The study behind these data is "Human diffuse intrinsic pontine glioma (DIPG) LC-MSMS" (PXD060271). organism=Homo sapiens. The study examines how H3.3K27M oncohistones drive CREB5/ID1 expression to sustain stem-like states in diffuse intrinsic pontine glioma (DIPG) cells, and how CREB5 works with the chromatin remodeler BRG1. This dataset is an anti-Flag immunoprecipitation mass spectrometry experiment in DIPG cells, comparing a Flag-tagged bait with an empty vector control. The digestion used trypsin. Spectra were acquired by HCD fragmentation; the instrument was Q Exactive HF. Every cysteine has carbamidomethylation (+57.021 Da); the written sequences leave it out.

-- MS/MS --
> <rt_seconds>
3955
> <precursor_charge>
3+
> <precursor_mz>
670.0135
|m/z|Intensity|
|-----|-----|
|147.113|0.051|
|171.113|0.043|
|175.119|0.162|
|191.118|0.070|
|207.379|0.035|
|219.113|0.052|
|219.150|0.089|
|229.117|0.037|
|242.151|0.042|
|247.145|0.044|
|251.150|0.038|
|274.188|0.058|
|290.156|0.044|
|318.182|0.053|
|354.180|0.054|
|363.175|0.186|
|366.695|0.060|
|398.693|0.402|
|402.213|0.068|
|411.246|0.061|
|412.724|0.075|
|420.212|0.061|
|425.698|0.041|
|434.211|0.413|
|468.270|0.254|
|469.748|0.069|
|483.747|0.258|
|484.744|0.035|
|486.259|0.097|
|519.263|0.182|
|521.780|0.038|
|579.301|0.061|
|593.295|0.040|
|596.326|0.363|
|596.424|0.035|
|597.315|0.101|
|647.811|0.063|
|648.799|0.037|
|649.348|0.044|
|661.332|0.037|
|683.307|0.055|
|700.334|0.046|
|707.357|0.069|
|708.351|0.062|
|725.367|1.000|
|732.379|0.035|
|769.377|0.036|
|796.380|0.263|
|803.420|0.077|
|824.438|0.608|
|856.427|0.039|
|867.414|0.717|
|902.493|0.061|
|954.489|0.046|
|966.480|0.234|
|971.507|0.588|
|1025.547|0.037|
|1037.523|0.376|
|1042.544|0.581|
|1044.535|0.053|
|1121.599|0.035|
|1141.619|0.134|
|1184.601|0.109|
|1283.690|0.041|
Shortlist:
- M(+15.99)AQHLQAAVAFVEQGHVR (confidence 0.99)
PTMs: oxidation on M1 | Error: +3.9 ppm | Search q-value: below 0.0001 | From protein: U3 small nucleolar ribonucleoprotein protein IMP3 (IMP3, Q9NV31) | Residues: 120-137 | Neutral mass: 2007.019 Da | Stretches of unproven order: M1-Q6
Peaks accounted for: 175.12 (y1 +R), 274.19 (y2 +V), 411.25 (y3 +H), 468.27 (y4 +G), 596.33 (y5 +Q), 725.37 (y6 +E), 824.44 (y7 +V), 412.72 (y7++), 971.51 (y8 +F), 486.26 (y8++), 1042.54 (y9 +A), 521.78 (y9++), 1141.62 (y10 +V), 1283.69 (y12 +AA), 363.18 (b6++), 796.38 (b7 +A), 398.69 (b7++), 867.41 (b8 +A), 434.21 (b8++), 966.48 (b9 +V), 483.75 (b9++), 1037.52 (b10 +A), 519.26 (b10++), 1184.60 (b11 +F), 579.30 (y5-NH3), 290.16 (y5-NH3++), 707.36 (y6-H2O), 708.35 (y6-NH3), 354.18 (y6-H2O++), 954.49 (y8-NH3), 732.38 (b7-CH4SO), 803.42 (b8-CH4SO), 425.70 (b8-NH3++), 171.11 (AV internal), 191.12 (AF-CO internal), 219.11 (AF internal), 219.15 (FV-CO internal), 229.12 (VE internal), 242.15 (LQ internal), 247.15 (FV internal), 251.15 (HL internal), 318.18 (VAF internal)